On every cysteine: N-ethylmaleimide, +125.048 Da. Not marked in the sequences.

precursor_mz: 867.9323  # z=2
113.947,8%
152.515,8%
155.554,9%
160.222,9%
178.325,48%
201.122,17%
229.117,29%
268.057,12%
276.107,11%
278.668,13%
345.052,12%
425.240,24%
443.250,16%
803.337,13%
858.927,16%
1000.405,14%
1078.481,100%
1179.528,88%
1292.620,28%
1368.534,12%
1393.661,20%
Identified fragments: 1078.48 (y8), 1179.53 (y9 +T), 1292.62 (y10 +I), 1393.66 (y11 +T), 229.12 (b2 +VE), 443.25 (b4 +LT), 425.24 (b4-H2O), 201.12 (a2), 858.93 (precursor-H2O++), 803.34 (PDFQWE internal)
Proposed peptide: VELTITPDFQWEEK
Posterior probability: 90%
Runners-up: none
Calculated mass: 1733.8512 Da; Matched intensity: 69%; Measured neutral mass: 1733.850 Da

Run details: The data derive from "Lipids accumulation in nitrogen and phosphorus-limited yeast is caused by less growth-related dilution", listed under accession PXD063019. The study's record names Yarrowia lipolytica and Rhodotorula toruloides. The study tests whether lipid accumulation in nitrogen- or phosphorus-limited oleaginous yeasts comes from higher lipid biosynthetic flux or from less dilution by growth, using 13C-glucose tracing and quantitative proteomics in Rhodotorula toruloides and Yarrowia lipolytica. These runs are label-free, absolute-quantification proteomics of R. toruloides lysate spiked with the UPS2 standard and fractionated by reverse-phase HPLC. Experimental condition: strain: IFO0880; material: cells; method: label-free data-dependent acquisition, Orbitrap Fusion Lumos. Cleaved with trypsin. Fragmentation mode: HCD.